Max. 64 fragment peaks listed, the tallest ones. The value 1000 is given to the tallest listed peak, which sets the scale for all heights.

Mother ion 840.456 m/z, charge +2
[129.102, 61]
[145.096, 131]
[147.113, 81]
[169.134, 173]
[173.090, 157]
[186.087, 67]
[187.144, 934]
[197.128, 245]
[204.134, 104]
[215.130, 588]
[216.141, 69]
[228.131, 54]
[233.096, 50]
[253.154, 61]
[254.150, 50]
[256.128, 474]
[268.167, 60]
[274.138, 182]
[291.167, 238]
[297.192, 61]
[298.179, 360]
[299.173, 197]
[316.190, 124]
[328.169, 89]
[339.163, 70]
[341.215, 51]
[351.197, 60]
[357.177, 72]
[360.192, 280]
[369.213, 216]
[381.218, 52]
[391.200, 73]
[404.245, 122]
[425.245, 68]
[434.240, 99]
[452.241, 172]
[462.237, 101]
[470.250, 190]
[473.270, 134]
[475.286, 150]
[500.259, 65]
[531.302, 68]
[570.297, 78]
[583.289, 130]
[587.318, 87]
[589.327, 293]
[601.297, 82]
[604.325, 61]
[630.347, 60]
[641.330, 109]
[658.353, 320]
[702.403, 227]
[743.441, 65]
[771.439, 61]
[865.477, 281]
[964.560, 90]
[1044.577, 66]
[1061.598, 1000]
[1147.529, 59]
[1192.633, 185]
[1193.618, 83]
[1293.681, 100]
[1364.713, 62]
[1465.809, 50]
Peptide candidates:
- TLTATMPVYLNALSGK, secure
Mods: none | Chemical formula: C75H126N18O23S | Theoretical neutral mass: 1678.8964 Da | Intensity explained: 67% | Backbone bonds with an ion: 13 of 15 | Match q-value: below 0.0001 | Taxon: Streptococcus pneumoniae | Residues the ladder does not order: T1-T3
Matched peaks: 1061.598: y10, 187.144: a2, 298.179: b3-18, 658.353: internal-PVYLNA, 589.327: y6, 865.477: y8, 360.192: internal-PVY, 197.128: b2-18, 291.167: y3, 702.403: y7, 369.213: b4-18, 299.173: internal-LNA, 1192.633: y11, 274.138: y3-17, 173.090: internal-TA, 475.286: y5, 145.096: internal-TA-28, 316.190: b3, 404.245: y4, 204.134: y2, 462.237: internal-YLNA, 1293.681: y12, 964.560: y9, 328.169: internal-MPV, 587.318: internal-PVYLN, 601.297: b6-18, 147.113: y1, 391.200: internal-YLN, 531.302: y10^2+, 186.087: internal-NA, 1044.577: y10-17, 1364.713: y13, 129.102: y1-18, 233.096: internal-TM

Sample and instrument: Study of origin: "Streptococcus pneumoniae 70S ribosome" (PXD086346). The sample was obtained from Streptococcus pneumoniae TIGR4. Experimental condition: strain: TIGR4; material: purified 70S ribosome; genotype: wild type; extract: in-gel trypsin digest, three gel slices. Proteins were cut into peptides with trypsin. The spectra were recorded on Q Exactive HF.